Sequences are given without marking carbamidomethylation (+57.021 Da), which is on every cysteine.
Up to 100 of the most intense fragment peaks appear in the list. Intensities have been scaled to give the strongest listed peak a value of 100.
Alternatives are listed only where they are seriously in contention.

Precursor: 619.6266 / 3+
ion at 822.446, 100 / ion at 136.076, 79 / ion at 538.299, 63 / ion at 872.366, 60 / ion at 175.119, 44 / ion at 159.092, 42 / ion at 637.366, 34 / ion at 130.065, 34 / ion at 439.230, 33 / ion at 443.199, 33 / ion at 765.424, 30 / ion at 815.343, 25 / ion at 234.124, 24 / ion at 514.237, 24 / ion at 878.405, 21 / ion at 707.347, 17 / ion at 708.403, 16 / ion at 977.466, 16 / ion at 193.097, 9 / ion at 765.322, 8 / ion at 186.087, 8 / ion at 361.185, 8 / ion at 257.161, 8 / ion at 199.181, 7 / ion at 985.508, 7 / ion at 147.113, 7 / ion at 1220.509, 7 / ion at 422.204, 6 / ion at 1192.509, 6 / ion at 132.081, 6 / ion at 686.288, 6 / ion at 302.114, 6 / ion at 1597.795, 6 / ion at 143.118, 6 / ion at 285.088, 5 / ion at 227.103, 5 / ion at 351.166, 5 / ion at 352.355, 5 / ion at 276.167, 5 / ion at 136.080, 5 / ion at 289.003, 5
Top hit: GRNDAWDGYGGAVVYTR
How sure: confident
PTMs: none
Elemental formula: C81H117N25O26
Calculated monoisotopic mass: 1855.8602 Da
Mass error: -1.2 ppm
Explained intensity: 75%
Backbone bonds with an ion: 12 of 16
From protein: VDE lipocalin domain-containing protein (KK1_011138, A0A151TXT8)
Residues: 327-343
Organism: Cajanus cajan
Precursor neutral mass: 1855.858 Da
Stretches of unproven order: G1-D4, W6-D7
Ion assignments: 822.45 y8, 136.08 imm Y, 538.30 y4, 872.37 b8, 175.12 y1, 159.09 imm W, 637.37 y5, 439.23 y3, 443.20 b4, 765.42 y7, 815.34 b7, 514.24 b5, 708.40 y6, 186.09 internal GGA, 985.51 y9, 1220.51 b12, 422.20 y3-NH3, 1192.51 a12, 302.11 internal WD, 276.17 y2

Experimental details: The analysed material came from Cajanus cajan. Experimental condition: material: leaf. Proteins were cut into peptides with trypsin. Spectra from Q Exactive HF.